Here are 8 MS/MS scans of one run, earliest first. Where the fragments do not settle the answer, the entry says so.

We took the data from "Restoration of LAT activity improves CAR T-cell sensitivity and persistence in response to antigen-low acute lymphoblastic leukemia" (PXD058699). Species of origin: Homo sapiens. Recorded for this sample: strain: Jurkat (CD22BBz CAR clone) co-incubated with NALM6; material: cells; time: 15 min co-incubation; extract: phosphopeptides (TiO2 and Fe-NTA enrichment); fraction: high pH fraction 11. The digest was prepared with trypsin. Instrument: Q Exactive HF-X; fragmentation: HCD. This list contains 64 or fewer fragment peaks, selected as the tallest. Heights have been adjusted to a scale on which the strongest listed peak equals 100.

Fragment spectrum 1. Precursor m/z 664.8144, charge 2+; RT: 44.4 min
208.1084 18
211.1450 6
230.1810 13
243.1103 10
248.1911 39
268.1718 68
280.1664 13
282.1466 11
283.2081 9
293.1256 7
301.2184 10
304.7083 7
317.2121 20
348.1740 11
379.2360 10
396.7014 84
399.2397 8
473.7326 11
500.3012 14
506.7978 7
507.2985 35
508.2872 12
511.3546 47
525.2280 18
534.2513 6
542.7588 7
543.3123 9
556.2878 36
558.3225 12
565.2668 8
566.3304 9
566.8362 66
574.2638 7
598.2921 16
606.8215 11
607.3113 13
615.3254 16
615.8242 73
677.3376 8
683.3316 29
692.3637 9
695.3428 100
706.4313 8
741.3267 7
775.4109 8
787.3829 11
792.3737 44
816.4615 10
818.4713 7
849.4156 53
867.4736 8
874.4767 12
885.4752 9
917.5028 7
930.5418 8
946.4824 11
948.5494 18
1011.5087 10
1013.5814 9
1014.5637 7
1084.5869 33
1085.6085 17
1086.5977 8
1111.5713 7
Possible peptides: {"FS[Phospho]PIQEK[Label:2H(4)]S[Phospho]PK[Label:2H(4)]": "fairly confident"}
Precursor error: +5.8 ppm | Taxon: Homo sapiens
Marked peaks:
| m/z | ion |
|---|---|
| 248.1911 | y2 |
| 917.5028 | y7 |
| 1014.5637 | y8 |
| 230.1810 | y2-H2O |
| 317.2121 | y3-H3PO4 |
| 706.4313 | y6-H3PO4 |
| 787.3829 | y6-NH3 |
| 816.4615 | b7-H3PO4 |
| 615.8242 | parent-H3PO4^2 |

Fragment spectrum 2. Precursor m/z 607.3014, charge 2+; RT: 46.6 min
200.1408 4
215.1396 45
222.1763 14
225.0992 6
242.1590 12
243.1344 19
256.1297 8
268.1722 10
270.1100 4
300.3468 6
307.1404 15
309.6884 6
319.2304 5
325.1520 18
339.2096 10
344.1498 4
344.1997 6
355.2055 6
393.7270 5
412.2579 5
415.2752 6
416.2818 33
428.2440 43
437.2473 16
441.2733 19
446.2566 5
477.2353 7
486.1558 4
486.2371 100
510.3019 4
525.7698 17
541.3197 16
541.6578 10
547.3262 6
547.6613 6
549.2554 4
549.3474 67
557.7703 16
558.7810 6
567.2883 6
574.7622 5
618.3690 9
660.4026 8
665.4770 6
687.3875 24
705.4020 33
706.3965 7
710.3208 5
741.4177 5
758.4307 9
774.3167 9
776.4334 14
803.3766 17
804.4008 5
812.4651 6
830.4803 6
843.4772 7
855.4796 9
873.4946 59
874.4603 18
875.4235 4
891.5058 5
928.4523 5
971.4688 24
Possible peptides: {"LEPASS[Phospho]PLASR[Label:13C(6)]": "fairly confident"}
Precursor error: +2.9 ppm | Taxon: Homo sapiens
Marked peaks:
| m/z | ion |
|---|---|
| 268.1722 | y2 |
| 339.2096 | y3 |
| 549.3474 | y5 |
| 803.3766 | y7 |
| 971.4688 | y9 |
| 486.2371 | y9^2 |
| 243.1344 | b2 |
| 618.3690 | y6-H3PO4 |
| 309.6884 | y6-H3PO4^2 |
| 705.4020 | y7-H3PO4 |
| 776.4334 | y8-H3PO4 |
| 873.4946 | y9-H3PO4 |
| 437.2473 | y9-H3PO4^2 |
| 477.2353 | y9-H2O^2 |
| 215.1396 | a2 |
| 256.1297 | int(PAS) |

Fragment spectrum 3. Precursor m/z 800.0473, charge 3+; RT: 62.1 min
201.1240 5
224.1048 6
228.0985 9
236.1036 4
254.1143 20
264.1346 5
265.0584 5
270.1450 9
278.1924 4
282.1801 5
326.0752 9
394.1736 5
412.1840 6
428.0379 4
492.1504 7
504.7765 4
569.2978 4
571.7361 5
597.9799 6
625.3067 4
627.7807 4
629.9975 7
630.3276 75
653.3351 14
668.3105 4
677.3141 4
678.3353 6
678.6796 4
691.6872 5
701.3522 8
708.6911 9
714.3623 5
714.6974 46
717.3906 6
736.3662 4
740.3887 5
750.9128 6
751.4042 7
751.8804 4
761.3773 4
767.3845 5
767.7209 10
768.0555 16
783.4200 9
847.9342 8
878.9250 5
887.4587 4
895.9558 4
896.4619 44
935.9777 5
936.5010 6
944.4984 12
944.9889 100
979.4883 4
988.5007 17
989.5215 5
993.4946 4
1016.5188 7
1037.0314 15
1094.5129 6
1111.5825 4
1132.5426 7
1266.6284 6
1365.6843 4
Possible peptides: {"S[Phospho]ASPSPPESLVEEER[Label:13C(6)]PSGPGGGGK[Label:2H(4)]": "tentative", "SAS[Phospho]PSPPESLVEEER[Label:13C(6)]PSGPGGGGK[Label:2H(4)]": "doubtful"}
Same sequence; the site is what is uncertain.
Taxon: Homo sapiens
Marked peaks (top candidate):
| m/z | ion |
|---|---|
| 717.3906 | y9 |
| 504.7765 | y11^2 |
| 569.2978 | y12^2 |
| 1266.6284 | y13 |
| 1365.6843 | y14 |
| 783.4200 | y16^2 |
| 847.9342 | y17^2 |
| 896.4619 | y18^2 |
| 944.9889 | y19^2 |
| 988.5007 | y20^2 |
| 1037.0314 | y21^2 |
| 691.6872 | y21^3 |
| 326.0752 | b3 |
| 625.3067 | y13-NH3^2 |
| 887.4587 | y18-H2O^2 |
| 935.9777 | y19-H2O^2 |
| 979.4883 | y20-H2O^2 |
| 228.0985 | b3-H3PO4 |
| 412.1840 | b5-H3PO4 |
| 492.1504 | b5-H2O |
| 767.3845 | parent-H3PO4^3 |
| 201.1240 | int(SL) |
| 767.7209 | parent-H3PO4^3+i |
| 768.0555 | parent-H3PO4^3+2i |

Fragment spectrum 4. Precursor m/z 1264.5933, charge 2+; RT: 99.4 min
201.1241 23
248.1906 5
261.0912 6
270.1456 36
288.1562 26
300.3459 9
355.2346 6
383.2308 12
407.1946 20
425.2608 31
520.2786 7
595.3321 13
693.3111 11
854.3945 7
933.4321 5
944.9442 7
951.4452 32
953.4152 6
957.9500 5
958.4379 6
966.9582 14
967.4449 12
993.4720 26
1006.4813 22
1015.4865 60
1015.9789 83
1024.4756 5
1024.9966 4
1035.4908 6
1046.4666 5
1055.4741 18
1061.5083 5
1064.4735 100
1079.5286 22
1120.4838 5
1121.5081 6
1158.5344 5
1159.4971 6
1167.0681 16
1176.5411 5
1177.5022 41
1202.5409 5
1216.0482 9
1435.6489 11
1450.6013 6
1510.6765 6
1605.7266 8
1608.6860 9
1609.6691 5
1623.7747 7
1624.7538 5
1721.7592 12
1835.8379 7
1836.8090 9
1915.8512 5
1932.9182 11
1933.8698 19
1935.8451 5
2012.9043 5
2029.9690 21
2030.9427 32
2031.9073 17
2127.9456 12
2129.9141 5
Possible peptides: {"TVSLPPPDLGTGTDGPAGSDTS[Phospho]PFR[Label:13C(6)]": "fairly confident", "TVSLPPPDLGTGTDGPAGSDT[Phospho]SPFR[Label:13C(6)]": "doubtful"}
Same sequence; the site is what is uncertain.
Precursor error: +5.7 ppm | Taxon: Homo sapiens
Marked peaks (top candidate):
| m/z | ion |
|---|---|
| 425.2608 | y3 |
| 693.3111 | y5 |
| 1120.4838 | y10 |
| 1177.5022 | y11 |
| 1450.6013 | y14 |
| 1608.6860 | y16 |
| 1721.7592 | y17 |
| 2127.9456 | y21 |
| 1064.4735 | y21^2 |
| 201.1241 | b2 |
| 288.1562 | b3 |
| 595.3321 | y5-H3PO4 |
| 1079.5286 | y11-H3PO4 |
| 1159.4971 | y11-H2O |
| 1510.6765 | y16-H3PO4 |
| 1623.7747 | y17-H3PO4 |
| 1932.9182 | y20-H3PO4 |
| 966.9582 | y20-H3PO4^2 |
| 2029.9690 | y21-H3PO4 |
| 1015.4865 | y21-H3PO4^2 |
| 1055.4741 | y21-H2O^2 |
| 270.1456 | b3-H2O |
| 383.2308 | b4-H2O |
| 407.1946 | int(PPPD) |
| 520.2786 | int(PPPDL) |

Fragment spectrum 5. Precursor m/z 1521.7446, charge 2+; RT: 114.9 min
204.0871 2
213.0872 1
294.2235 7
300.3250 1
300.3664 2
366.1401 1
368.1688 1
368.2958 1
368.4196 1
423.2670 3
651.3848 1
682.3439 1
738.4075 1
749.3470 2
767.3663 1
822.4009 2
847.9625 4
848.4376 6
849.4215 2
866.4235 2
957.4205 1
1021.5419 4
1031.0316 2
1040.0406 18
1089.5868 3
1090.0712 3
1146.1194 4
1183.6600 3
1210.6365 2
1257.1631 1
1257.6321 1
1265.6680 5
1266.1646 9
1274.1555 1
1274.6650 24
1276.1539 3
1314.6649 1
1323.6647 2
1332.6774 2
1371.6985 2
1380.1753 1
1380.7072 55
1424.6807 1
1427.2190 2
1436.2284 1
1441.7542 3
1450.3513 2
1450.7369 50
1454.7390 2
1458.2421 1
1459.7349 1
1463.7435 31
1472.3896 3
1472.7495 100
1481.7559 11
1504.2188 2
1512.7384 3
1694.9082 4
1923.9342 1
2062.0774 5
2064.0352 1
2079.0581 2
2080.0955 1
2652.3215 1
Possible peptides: {"TT[Phospho]PDQELVPASEPVWER[Label:13C(6)]PWSVEEIR[Label:13C(6)]": "fairly confident", "T[Phospho]TPDQELVPASEPVWER[Label:13C(6)]PWSVEEIR[Label:13C(6)]": "doubtful"}
Same sequence; the site is what is uncertain.
Precursor error: +5.7 ppm | Taxon: Homo sapiens
Marked peaks (top candidate):
| m/z | ion |
|---|---|
| 294.2235 | y2 |
| 423.2670 | y3 |
| 651.3848 | y5 |
| 738.4075 | y6 |
| 1021.5419 | y8 |
| 1183.6600 | y9 |
| 1694.9082 | y13 |
| 847.9625 | y13^2 |
| 2079.0581 | y17 |
| 1040.0406 | y17^2 |
| 1146.1194 | y19^2 |
| 1210.6365 | y20^2 |
| 1274.6650 | y21^2 |
| 1380.7072 | y23^2 |
| 1481.7559 | y11-NH3 |
| 1031.0316 | y17-H2O^2 |
| 1265.6680 | y21-H2O^2 |
| 1266.1646 | y21-NH3^2 |
| 1323.6647 | y22-NH3^2 |
| 1371.6985 | y23-H2O^2 |
| 767.3663 | b7-H3PO4 |
| 866.4235 | b8-H3PO4 |
| 1472.7495 | parent-H3PO4^2 |
| 1512.7384 | parent-H2O^2 |
| 213.0872 | int(PD) |
| 682.3439 | int(PDQELV) |

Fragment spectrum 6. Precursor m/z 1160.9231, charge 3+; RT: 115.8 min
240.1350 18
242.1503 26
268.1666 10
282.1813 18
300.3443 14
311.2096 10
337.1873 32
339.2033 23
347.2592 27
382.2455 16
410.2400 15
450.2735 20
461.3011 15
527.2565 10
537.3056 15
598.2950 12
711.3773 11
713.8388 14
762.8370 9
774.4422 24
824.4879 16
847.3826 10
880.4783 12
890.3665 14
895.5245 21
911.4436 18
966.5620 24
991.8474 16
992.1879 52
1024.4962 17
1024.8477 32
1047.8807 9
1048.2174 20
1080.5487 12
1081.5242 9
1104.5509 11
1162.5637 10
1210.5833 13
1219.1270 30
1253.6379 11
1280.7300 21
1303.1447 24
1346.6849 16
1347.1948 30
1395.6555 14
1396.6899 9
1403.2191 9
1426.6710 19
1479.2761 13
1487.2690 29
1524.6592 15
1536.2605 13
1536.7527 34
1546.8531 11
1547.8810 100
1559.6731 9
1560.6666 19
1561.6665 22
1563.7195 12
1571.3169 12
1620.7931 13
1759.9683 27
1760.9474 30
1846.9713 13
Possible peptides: {"GIAPAPALSVS[Phospho]PQNNHSPDPGLSNLAASYLNPVK[Label:2H(4)]": "fairly confident"}
Precursor error: +2.5 ppm | Taxon: Homo sapiens
Marked peaks:
| m/z | ion |
|---|---|
| 347.2592 | y3 |
| 461.3011 | y4 |
| 824.4879 | y7 |
| 895.5245 | y8 |
| 966.5620 | y9 |
| 1280.7300 | y12 |
| 1547.8810 | y15 |
| 774.4422 | y15^2 |
| 1759.9683 | y17 |
| 880.4783 | y17^2 |
| 1846.9713 | y18 |
| 1219.1270 | y23^2 |
| 1395.6555 | y26^2 |
| 1536.2605 | y29^2 |
| 1080.5487 | y31^3 |
| 242.1503 | b3 |
| 339.2033 | b4 |
| 410.2400 | b5 |
| 1253.6379 | y24-H3PO4^2 |
| 1303.1447 | y25-H3PO4^2 |
| 1346.6849 | y26-H3PO4^2 |
| 1403.2191 | y27-H3PO4^2 |
| 1487.2690 | y29-H3PO4^2 |
| 1571.3169 | y31-H3PO4^2 |
| 311.2096 | a4 |
| 382.2455 | a5 |
| 240.1350 | int(APA) |
| 268.1666 | int(PGL) |
| 282.1813 | int(IAP) |
| 337.1873 | int(APAP) |
| 450.2735 | int(PAPAL) |
| 537.3056 | int(PAPALS) |
| 1347.1948 | y26-H3PO4^2+i |
| 1536.7527 | y29^2+i |

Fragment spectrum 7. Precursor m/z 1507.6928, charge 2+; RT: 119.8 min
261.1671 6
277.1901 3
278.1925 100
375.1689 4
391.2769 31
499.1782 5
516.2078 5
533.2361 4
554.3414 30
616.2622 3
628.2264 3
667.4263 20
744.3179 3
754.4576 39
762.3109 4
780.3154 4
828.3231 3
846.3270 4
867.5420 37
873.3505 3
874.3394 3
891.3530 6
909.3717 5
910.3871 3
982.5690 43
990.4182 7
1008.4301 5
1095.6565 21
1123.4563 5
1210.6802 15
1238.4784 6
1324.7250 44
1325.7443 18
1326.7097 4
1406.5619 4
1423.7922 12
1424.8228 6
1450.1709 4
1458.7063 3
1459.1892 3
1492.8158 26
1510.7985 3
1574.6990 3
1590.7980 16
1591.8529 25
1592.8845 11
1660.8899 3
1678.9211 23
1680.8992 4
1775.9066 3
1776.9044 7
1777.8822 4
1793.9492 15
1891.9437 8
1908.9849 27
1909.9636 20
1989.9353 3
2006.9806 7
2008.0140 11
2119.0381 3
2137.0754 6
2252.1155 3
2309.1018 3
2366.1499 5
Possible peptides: {"YTQGTGGDEVDDSVS[Phospho]VNDIDLSLYIPR[Label:13C(6)]": "confident"}
Precursor error: +5.8 ppm | Taxon: Homo sapiens
Marked peaks:
| m/z | ion |
|---|---|
| 278.1925 | y2 |
| 391.2769 | y3 |
| 554.3414 | y4 |
| 667.4263 | y5 |
| 754.4576 | y6 |
| 867.5420 | y7 |
| 982.5690 | y8 |
| 1095.6565 | y9 |
| 1210.6802 | y10 |
| 1324.7250 | y11 |
| 1423.7922 | y12 |
| 1590.7980 | y13 |
| 1776.9044 | y15 |
| 780.3154 | b8 |
| 1008.4301 | b10 |
| 1123.4563 | b11 |
| 1238.4784 | b12 |
| 261.1671 | y2-NH3 |
| 1492.8158 | y13-H3PO4 |
| 1678.9211 | y15-H3PO4 |
| 1793.9492 | y16-H3PO4 |
| 1908.9849 | y17-H3PO4 |
| 1989.9353 | y17-NH3 |
| 2137.0754 | y19-H3PO4 |
| 2252.1155 | y20-H3PO4 |
| 2366.1499 | y22-H3PO4 |
| 375.1689 | b3-H2O |
| 533.2361 | b5-H2O |
| 762.3109 | b8-H2O |
| 891.3530 | b9-H2O |
| 990.4182 | b10-H2O |
| 1458.7063 | parent-H3PO4^2 |

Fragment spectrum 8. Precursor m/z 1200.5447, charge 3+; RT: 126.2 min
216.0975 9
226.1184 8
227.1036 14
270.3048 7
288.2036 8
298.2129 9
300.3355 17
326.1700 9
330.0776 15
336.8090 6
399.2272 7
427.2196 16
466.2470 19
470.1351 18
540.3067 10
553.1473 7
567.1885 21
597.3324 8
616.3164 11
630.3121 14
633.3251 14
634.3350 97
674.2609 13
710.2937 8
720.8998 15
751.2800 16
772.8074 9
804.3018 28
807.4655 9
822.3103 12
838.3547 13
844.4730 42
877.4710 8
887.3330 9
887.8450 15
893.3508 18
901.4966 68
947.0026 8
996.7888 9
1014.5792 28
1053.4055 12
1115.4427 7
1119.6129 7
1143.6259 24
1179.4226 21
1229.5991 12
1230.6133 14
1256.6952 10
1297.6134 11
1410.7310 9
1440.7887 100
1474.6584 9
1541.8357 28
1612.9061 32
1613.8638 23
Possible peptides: {"C[Carbamidomethyl]GEAS[Phospho]PPSAAC[Carbamidomethyl]GS[Phospho]PASQLVATPSLELGPIPAGEEK[Label:2H(4)]": "tentative", "C[Carbamidomethyl]GEAS[Phospho]PPSAAC[Carbamidomethyl]GSPAS[Phospho]QLVATPSLELGPIPAGEEK[Label:2H(4)]": "doubtful", "C[Carbamidomethyl]GEAS[Phospho]PPS[Phospho]AAC[Carbamidomethyl]GSPASQLVATPSLELGPIPAGEEK[Label:2H(4)]": "doubtful"}
Same sequence; the site is what is uncertain.
Marked peaks (top candidate):
| m/z | ion |
|---|---|
| 466.2470 | y4 |
| 634.3350 | y6 |
| 844.4730 | y8 |
| 901.4966 | y9 |
| 1014.5792 | y10 |
| 1143.6259 | y11 |
| 1256.6952 | y12 |
| 1440.7887 | y14 |
| 720.8998 | y14^2 |
| 1541.8357 | y15 |
| 616.3164 | y6-H2O |
| 1410.7310 | y29-H3PO4^2 |
| 216.0975 | int(SQ) |
| 226.1184 | int(PAG) |
| 399.2272 | int(TPSL) |
| 427.2196 | int(PSLE) |
| 540.3067 | int(PSLEL) |